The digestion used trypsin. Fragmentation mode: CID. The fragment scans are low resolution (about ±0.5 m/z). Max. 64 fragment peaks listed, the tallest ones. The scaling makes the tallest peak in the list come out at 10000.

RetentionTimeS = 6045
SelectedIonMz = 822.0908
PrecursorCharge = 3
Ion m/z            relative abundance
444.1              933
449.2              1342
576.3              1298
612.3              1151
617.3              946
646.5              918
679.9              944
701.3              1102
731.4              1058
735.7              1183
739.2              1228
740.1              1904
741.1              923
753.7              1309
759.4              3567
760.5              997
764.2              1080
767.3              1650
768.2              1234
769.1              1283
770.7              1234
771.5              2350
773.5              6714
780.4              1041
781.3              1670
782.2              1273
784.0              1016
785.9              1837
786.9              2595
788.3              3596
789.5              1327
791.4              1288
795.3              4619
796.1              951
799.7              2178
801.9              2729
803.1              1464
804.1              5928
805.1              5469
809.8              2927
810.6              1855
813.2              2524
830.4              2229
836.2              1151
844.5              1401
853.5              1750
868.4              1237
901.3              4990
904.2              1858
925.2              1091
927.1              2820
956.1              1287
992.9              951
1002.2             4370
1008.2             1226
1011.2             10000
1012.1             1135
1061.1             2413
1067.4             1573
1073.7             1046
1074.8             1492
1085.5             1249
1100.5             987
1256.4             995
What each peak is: 449.2 [y5]; 612.3 [y6]; 759.4 [y7]; 830.4 [y8]; 901.3 [y9]; 1011.2 [y20 2+]; 444.1 [b4]; 868.4 [b8]; 853.5 [b17 2+]; 927.1 [b18 2+]; 1002.2 [y20-H2O 2+]; 773.5 [b15-H2O 2+]; 760.5 [y7 13C]
Peptide call: DLSQPIDVPVLDATVAAFYGTGSK (confidence 0.90)
PTMs: none; Molecular formula: C111H174N26O37; Calculated mass: 2463.2533 Da; Precursor mass error: -1.1 ppm; Share of listed intensity explained: 32%; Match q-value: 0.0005; Precursor neutral mass: 2463.251 Da; Order not shown by the fragments: D1-Q4, P5-V8, P9-V15, G20-K24